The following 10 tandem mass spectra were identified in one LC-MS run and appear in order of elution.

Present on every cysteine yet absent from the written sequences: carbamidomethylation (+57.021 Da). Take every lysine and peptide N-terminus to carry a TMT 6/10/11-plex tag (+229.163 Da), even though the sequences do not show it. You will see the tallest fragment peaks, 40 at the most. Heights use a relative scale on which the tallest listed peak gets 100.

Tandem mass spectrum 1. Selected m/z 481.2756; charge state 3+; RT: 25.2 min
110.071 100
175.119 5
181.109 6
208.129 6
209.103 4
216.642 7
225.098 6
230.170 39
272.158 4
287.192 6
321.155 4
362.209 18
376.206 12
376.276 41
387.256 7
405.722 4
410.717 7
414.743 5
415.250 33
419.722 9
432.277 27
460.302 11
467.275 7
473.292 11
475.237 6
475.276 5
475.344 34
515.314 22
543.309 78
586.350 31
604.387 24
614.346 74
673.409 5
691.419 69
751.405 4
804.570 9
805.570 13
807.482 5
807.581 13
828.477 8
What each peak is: 110.07 -> imm. H; 543.31 -> b3; 614.35 -> b4; 691.42 -> y4; 376.28 -> y1; 230.17 -> whole tag; 475.34 -> y2; 415.25 -> b2; 586.35 -> a4; 604.39 -> y3; 515.31 -> a3; 376.21 -> b5 2+; 419.72 -> b6 2+; 828.48 -> y5; 387.26 -> a2; 410.72 -> b6-H2O 2+; 287.19 -> b1; 475.24 -> b7-H2O 2+; 181.11 -> int. AH-CO; 225.10 -> int. HS; 414.74 -> y5 2+; 673.41 -> y4-H2O; 475.28 -> parent-H2O 3+; 209.10 -> int. AH; 751.41 -> b5
Sequence: GQQAHSEVK [confident]
Matched intensity: 81%; Bond coverage: 8 of 8; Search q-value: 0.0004; Observed mass: 1440.805 Da

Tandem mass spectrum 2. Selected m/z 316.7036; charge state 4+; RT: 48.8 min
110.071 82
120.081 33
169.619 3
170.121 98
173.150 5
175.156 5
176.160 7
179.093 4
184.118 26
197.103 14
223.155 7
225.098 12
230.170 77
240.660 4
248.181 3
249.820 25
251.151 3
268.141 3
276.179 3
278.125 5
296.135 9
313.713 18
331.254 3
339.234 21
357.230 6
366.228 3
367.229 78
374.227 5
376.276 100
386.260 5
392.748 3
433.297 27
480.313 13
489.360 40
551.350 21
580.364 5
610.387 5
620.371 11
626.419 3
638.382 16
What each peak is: 376.28 -> y1; 110.07 -> imm. H; 367.23 -> b1; 230.17 -> whole tag; 489.36 -> y2; 184.12 -> b1 2+; 551.35 -> b3; 339.23 -> a1; 313.71 -> y3 2+; 638.38 -> b4; 197.10 -> int. SH-CO; 480.31 -> b2; 225.10 -> int. SH; 620.37 -> b4-H2O; 296.14 -> int. ASH; 223.16 -> int. HI-CO; 357.23 -> y4 2+; 610.39 -> a4; 278.13 -> int. ASH-H2O; 240.66 -> b2 2+; 392.75 -> y5 2+; 626.42 -> y3; 251.15 -> int. HI; 276.18 -> b3 2+
Sequence: HLASHIK [confident]
Matched intensity: 71%; Bond coverage: 6 of 6; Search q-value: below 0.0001; Observed mass: 1262.785 Da

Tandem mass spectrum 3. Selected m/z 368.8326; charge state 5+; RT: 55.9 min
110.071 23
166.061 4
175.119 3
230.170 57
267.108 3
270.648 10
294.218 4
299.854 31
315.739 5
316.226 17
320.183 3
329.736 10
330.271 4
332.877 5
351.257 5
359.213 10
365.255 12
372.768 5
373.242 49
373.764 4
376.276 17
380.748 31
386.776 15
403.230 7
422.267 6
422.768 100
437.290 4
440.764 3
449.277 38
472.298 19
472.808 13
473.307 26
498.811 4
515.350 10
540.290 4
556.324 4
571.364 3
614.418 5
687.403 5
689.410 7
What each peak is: 422.77 -> b4 2+; 230.17 -> whole tag; 449.28 -> y5 2+; 299.85 -> y5 3+; 380.75 -> y4 2+; 110.07 -> imm. H; 472.30 -> b5 2+; 376.28 -> y1; 316.23 -> y3 2+; 472.81 -> b5 2+ isotope; 365.26 -> b3 2+; 329.74 -> b2 2+; 515.35 -> y2-NH3; 614.42 -> y3-NH3; 332.88 -> y6 3+; 294.22 -> b1 2+; 498.81 -> y6 2+; 556.32 -> y7 2+; 267.11 -> int. HE; 440.76 -> y5-NH3 2+
Sequence: KAADVHEVRK [confident]
Matched intensity: 69%; Bond coverage: 8 of 9; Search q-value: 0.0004; Observed mass: 1839.127 Da

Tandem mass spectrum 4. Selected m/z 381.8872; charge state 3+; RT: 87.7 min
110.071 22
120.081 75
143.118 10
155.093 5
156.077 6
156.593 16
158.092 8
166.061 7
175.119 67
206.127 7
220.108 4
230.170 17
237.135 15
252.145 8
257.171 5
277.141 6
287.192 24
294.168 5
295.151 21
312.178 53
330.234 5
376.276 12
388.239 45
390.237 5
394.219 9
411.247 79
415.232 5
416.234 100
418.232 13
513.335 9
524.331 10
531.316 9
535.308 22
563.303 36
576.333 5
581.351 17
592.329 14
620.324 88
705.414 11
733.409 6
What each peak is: 416.23 -> b2; 620.32 -> b4; 411.25 -> y3; 120.08 -> imm. F; 175.12 -> y1; 312.18 -> y2; 388.24 -> a2; 563.30 -> b3; 287.19 -> b1; 535.31 -> a3; 110.07 -> imm. H; 295.15 -> y2-NH3; 581.35 -> y5; 230.17 -> whole tag; 156.59 -> y2 2+; 237.14 -> int. VH; 592.33 -> a4; 705.41 -> a5; 524.33 -> y4; 394.22 -> y3-NH3; 158.09 -> y1-NH3; 206.13 -> y3 2+; 733.41 -> b5; 294.17 -> y2-H2O
Sequence: GEFGIVHR [confident]
Matched intensity: 87%; Bond coverage: 7 of 7; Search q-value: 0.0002; Observed mass: 1142.640 Da

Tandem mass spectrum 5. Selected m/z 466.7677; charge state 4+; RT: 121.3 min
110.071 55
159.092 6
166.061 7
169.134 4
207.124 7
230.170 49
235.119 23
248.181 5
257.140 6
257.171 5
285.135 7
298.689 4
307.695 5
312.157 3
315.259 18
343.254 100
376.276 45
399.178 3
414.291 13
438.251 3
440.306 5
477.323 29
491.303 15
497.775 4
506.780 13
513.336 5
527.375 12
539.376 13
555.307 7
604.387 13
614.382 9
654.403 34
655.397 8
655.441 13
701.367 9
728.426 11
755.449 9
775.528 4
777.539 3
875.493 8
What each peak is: 343.25 -> b1; 110.07 -> imm. H; 230.17 -> whole tag; 376.28 -> y1; 654.40 -> b4; 477.32 -> y2; 235.12 -> int. PH; 315.26 -> a1; 506.78 -> y6 2+; 539.38 -> b3; 728.43 -> y4; 614.38 -> y3; 755.45 -> b5; 655.40 -> b4 isotope; 875.49 -> y5; 285.14 -> int. HF; 555.31 -> y7 2+; 207.12 -> int. PH-CO; 257.14 -> int. HF-CO; 307.70 -> y3 2+; 440.31 -> b2; 298.69 -> y3-H2O 2+; 497.78 -> y6-H2O 2+; 399.18 -> int. HFN; 438.25 -> y5 2+; 312.16 -> int. PVD
Sequence: LPVDTPHFNHTK [confident]
Matched intensity: 81%; Bond coverage: 11 of 11; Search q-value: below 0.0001; Observed mass: 1863.042 Da

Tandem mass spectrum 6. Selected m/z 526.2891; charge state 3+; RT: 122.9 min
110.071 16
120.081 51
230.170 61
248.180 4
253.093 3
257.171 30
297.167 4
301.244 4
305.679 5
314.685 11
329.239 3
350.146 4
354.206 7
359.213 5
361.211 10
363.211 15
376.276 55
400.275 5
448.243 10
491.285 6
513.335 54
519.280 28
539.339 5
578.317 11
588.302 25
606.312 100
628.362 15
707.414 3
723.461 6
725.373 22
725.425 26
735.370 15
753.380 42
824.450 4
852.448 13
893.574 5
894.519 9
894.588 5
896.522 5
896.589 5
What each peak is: 606.31 -> b4; 230.17 -> whole tag; 376.28 -> y1; 513.34 -> y2; 120.08 -> imm. F; 753.38 -> b5; 257.17 -> y2 2+; 519.28 -> b3; 588.30 -> b4-H2O; 110.07 -> imm. H; 363.21 -> y4 2+; 628.36 -> y3; 735.37 -> b5-H2O; 852.45 -> b6; 314.69 -> y3 2+; 578.32 -> a4; 448.24 -> b2; 361.21 -> b1; 354.21 -> y4-H2O 2+; 491.29 -> a3; 305.68 -> y3-H2O 2+; 350.15 -> int. PDH; 824.45 -> a6; 253.09 -> int. DH; 707.41 -> y4-H2O
Sequence: MSASFVPDHK [confident]
Matched intensity: 84%; Bond coverage: 9 of 9; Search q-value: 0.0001; Observed mass: 1575.845 Da

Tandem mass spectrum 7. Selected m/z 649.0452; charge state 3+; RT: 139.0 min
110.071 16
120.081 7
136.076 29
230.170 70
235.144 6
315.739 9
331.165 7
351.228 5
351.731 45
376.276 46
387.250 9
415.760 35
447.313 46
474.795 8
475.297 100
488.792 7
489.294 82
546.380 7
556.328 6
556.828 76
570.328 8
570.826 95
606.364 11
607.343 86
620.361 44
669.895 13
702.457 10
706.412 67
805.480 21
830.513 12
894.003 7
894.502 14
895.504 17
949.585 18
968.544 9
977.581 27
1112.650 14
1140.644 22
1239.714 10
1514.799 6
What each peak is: 570.83 -> b6 2+; 607.34 -> y3; 489.29 -> b5 2+; 230.17 -> whole tag; 706.41 -> y4; 447.31 -> y2; 376.28 -> y1; 351.73 -> b2 2+; 620.36 -> b7 2+; 415.76 -> b4 2+; 136.08 -> imm. Y; 977.58 -> b5; 1140.64 -> b6; 805.48 -> y5; 949.59 -> a5; 1112.65 -> a6; 669.90 -> b8 2+; 830.51 -> b4; 702.46 -> b2; 1239.71 -> b7; 387.25 -> b3 2+; 968.54 -> y6; 120.08 -> imm. F
Sequence: KDAGFYVVCAK [confident]
Matched intensity: 72%; Bond coverage: 9 of 10; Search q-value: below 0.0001; Observed mass: 1944.114 Da

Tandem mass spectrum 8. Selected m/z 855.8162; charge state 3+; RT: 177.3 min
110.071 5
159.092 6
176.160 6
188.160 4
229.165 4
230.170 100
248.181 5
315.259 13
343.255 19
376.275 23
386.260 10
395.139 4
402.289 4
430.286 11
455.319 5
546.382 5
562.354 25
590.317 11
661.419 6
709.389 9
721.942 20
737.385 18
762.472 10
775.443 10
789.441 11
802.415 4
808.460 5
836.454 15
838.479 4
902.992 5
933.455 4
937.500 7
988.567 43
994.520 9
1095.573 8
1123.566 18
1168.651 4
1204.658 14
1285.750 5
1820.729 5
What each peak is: 230.17 -> whole tag; 988.57 -> y6; 562.35 -> y2; 376.28 -> y1; 721.94 -> y8 2+; 343.26 -> b1; 1123.57 -> b8; 737.39 -> b4; 836.45 -> b5; 315.26 -> a1; 590.32 -> b3; 789.44 -> b10 2+; 430.29 -> b2; 762.47 -> y4; 994.52 -> b7; 709.39 -> a4; 1095.57 -> a8; 937.50 -> b6; 159.09 -> imm. W; 661.42 -> y3; 808.46 -> a5; 455.32 -> int. PK; 402.29 -> a2; 395.14 -> int. SCF
Sequence: LSCFVTGEPKPETVWK [confident]
Matched intensity: 81%; Bond coverage: 13 of 15; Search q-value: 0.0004; Observed mass: 2564.427 Da

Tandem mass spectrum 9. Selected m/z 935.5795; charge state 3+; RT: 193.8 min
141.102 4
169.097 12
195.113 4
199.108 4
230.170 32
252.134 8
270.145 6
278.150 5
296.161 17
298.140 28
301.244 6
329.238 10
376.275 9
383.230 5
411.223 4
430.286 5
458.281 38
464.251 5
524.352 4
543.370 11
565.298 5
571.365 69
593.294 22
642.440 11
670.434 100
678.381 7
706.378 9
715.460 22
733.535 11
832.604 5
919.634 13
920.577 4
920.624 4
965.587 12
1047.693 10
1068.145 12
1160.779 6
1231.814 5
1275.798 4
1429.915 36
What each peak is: 670.43 -> b4; 571.37 -> b3; 458.28 -> b2; 1429.92 -> y9; 230.17 -> whole tag; 298.14 -> int. PAE; 715.46 -> y9 2+; 593.29 -> int. PPTPAE; 296.16 -> int. PPT; 919.63 -> y4; 1068.15 -> y16 2+; 169.10 -> int. PA; 965.59 -> b7; 642.44 -> a4; 543.37 -> a3; 733.54 -> y2; 329.24 -> b1; 1047.69 -> y5; 376.28 -> y1; 252.13 -> int. TPA-H2O; 270.15 -> int. TPA; 301.24 -> a1; 1160.78 -> y6; 464.25 -> int. PPTPA; 383.23 -> int. IPTA; 430.29 -> a2; 832.60 -> y3; 1231.81 -> y7; 278.15 -> int. PPT-H2O; 411.22 -> int. PAEI; 920.58 -> y13 2+; 195.11 -> int. PP; 920.62 -> y4 isotope; 199.11 -> int. PT; 141.10 -> int. PA-CO; 524.35 -> y5 2+
Sequence: VELVPPTPAEIPTAIQSVKK [confident]
Matched intensity: 96%; Bond coverage: 13 of 19; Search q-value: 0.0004; Observed mass: 2803.717 Da

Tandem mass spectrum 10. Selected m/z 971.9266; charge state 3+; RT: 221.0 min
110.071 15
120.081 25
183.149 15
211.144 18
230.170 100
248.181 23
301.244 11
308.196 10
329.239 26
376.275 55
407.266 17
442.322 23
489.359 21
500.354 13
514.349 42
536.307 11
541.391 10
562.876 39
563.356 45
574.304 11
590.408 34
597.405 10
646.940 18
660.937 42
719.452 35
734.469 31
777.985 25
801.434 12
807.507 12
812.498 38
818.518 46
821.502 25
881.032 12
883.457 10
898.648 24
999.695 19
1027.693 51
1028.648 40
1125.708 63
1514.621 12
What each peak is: 230.17 -> whole tag; 1125.71 -> y8; 376.28 -> y1; 1027.69 -> b5; 818.52 -> y5; 563.36 -> y8 2+; 514.35 -> b5 2+; 660.94 -> b8 2+; 1028.65 -> y7; 562.88 -> b6 2+; 812.50 -> b11-H2O 2+; 719.45 -> y4; 590.41 -> y3; 734.47 -> b9 2+; 329.24 -> b1; 777.99 -> b10 2+; 120.08 -> imm. F; 821.50 -> b11 2+; 898.65 -> b4; 442.32 -> b2; 489.36 -> y2; 999.70 -> a5; 211.14 -> int. PI; 407.27 -> int. PPIV; 183.15 -> int. PI-CO; 536.31 -> int. PPIVE; 301.24 -> a1; 541.39 -> b3; 308.20 -> int. PPI
Sequence: VIVKEPPVFSSFPPIVETLK [confident]
Matched intensity: 86%; Bond coverage: 17 of 19; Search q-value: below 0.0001; Observed mass: 2912.758 Da

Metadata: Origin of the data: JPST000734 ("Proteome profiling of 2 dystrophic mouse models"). The specimen is from Mus musculus. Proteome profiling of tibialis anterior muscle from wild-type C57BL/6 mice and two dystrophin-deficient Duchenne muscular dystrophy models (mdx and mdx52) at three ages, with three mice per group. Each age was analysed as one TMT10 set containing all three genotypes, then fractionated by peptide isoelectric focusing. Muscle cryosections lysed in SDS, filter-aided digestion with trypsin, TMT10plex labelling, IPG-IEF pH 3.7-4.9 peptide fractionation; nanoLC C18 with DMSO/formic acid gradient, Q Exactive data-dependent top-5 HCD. Recorded for this sample: strain: C57BL/6 background; material: tibialis anterior muscle; health: mixed: healthy and Duchenne muscular dystrophy models; time: 16 weeks of age; multiplexed genotypes: wild type, mdx, mdx52 (3 mice each). The protein sample was treated with trypsin for digestion. Acquisition details: instrument Q Exactive, fragmentation HCD.